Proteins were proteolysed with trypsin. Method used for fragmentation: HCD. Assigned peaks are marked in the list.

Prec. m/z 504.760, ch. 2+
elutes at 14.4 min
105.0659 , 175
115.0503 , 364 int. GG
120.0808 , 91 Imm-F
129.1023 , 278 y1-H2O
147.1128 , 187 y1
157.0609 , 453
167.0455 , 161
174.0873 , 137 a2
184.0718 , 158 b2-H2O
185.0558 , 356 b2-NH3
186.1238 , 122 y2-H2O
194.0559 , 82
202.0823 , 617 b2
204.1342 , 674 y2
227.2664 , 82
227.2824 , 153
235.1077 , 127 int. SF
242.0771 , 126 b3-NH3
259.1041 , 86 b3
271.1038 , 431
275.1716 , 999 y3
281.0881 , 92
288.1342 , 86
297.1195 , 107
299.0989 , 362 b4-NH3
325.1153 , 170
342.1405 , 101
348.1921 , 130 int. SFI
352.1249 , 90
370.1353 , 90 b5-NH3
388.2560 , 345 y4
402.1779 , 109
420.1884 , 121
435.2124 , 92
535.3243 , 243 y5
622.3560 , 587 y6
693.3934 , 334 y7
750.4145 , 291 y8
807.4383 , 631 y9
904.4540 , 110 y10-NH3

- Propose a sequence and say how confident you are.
  SNGGASFIAGK (0.99)

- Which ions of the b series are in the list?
  b2 and b3.